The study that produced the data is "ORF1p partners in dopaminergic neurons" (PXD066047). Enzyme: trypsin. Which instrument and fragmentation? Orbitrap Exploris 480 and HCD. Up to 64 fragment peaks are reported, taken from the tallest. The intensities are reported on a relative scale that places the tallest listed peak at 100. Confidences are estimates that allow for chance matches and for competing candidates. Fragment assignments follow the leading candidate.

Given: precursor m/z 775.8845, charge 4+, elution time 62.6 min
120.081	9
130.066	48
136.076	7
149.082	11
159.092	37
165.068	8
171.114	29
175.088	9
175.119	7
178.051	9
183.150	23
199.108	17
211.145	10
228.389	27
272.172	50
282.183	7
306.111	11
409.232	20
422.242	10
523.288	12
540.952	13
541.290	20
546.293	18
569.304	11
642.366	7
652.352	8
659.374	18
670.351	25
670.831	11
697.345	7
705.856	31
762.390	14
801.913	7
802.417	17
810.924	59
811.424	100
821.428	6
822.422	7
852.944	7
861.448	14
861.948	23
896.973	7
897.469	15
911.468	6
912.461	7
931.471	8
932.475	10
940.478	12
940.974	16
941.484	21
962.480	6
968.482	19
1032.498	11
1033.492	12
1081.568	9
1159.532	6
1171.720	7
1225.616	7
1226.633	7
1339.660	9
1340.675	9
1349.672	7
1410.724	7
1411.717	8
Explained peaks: 175.119 [y1 +R], 272.172 [y2 +P], 409.232 [y3 +H], 546.293 [y4 +H], 659.374 [y5 +I], 911.468 [y7 +HD], 968.482 [y8 +G], 1081.568 [y9 +L], 541.290 [y9(2+)], 199.108 [b2 +TP], 523.288 [b6], 670.351 [b7 +F], 1032.498 [y19-NH3(2+)], 652.352 [b7-H2O], 171.114 [a2], 642.366 [a7], 422.242 [int(PPAGV)], 120.081 [Imm-F], 136.076 [Imm-Y], 159.092 [Imm-W]
Best candidate: TPPAGVFYQGWSATPITN[+0.9840]GALGHDIHHPR with an M+2 precursor [0.75]; TPPAGVFYQ[+0.9840]GWSATPITNGALGHDIHHPR with an M+2 precursor [0.05]